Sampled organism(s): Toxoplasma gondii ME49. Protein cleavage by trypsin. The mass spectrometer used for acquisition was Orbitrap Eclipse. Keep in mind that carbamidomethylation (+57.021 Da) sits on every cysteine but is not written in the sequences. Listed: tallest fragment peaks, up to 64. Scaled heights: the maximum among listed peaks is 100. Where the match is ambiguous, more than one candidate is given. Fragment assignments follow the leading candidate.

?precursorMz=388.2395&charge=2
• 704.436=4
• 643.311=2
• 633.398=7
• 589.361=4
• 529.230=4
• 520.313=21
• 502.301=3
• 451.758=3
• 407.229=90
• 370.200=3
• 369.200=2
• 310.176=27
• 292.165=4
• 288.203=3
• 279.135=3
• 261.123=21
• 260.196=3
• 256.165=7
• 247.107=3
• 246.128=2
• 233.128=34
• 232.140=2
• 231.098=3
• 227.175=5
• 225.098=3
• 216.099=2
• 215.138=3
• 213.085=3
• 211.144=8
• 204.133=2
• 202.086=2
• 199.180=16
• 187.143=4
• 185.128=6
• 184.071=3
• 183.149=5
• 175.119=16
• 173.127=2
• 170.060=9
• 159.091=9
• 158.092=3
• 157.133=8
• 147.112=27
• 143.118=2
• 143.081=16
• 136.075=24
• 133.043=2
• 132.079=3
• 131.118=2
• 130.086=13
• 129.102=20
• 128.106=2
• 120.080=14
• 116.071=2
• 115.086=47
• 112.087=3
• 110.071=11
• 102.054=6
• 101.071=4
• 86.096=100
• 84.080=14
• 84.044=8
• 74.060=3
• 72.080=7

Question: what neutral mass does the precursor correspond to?
Applying (m/z − 1.00728) × 2 yields 774.464 Da.

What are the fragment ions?
84.08 imm. K-17; 86.10 imm. L/I; 115.09 a2; 129.10 y1-18; 130.09 y1-17; 136.08 imm. Y; 143.08 b2; 147.11 y1; 157.13 internal AL-28; 183.15 internal LP-28; 185.13 internal AL; 199.18 internal LL-28; 211.14 internal LP; 227.18 internal LL; 233.13 internal PY-28; 256.17 b3; 261.12 internal PY; 292.17 y2-18; 310.18 y2; 407.23 y3; 502.30 y4-18; 520.31 y4; 633.40 y5; 704.44 y6

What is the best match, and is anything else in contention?
AALLPYK [firm]

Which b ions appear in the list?
b2 and b3.

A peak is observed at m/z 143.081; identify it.
At m/z 143.081: b2, corresponding to the first 2 residues (AA), charge 1+.

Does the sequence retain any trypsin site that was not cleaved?
None present.